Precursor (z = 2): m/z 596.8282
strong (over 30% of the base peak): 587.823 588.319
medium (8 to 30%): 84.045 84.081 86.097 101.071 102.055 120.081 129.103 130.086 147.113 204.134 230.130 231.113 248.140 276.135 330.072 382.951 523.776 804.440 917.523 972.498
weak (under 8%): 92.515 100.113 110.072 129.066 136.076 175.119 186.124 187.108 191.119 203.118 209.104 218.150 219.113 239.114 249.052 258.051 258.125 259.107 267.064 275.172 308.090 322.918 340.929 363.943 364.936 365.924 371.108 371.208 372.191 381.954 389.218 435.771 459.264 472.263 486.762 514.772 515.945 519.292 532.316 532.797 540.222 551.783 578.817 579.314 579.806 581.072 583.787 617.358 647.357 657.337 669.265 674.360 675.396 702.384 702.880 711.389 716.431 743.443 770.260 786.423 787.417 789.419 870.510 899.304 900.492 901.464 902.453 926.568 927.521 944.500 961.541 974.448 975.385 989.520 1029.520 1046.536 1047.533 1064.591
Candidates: {"QFIERPFAGK": "high, 99%"}
PTMs: none | Mass error: +1.5 ppm | Intensity explained: 70% | Bonds covered: 8 of 9 | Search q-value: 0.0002 | Residues the ladder does not order: P6-F7
Ion assignments: y1 (147.113), y2 (204.134), y3 (275.172), y5 (519.292), y6 (675.396), y7 (804.440), y8 (917.523), y8++ (459.264), y9 (1064.591), y9++ (532.797), b2 (276.135), b3 (389.218), b5 (674.360), b8 (989.520), b9 (1046.536), b9++ (523.776), y1-H2O (129.103), y1-NH3 (130.086), y2-H2O (186.124), y2-NH3 (187.108), y7-H2O (786.423), y7-NH3 (787.417), y8-NH3 (900.492), b2-H2O (258.125), b2-NH3 (259.107), b3-H2O (371.208), b3-NH3 (372.191), b5-NH3 (657.337), b7-NH3 (901.464), b8-NH3 (972.498), b9-NH3 (1029.520), b9-H2O++ (514.772), a1 (101.071), a2 (248.140), precursor-H2O++ (587.823), precursor-NH3++ (588.319), int(AG) (129.066), int(FA-CO) (191.119), int(FA) (219.113), int(RPFA) (472.263), imm(E-H2O) (84.045), imm(K-NH3) (84.081), imm(L/I) (86.097), imm(E) (102.055), imm(F) (120.081), b9 M+1 (1047.533)

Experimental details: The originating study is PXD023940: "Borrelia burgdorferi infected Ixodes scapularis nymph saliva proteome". Sample details: organism: Ixodes scapularis; material: saliva. Protease for the digest: trypsin. The peptides were measured on Q Exactive.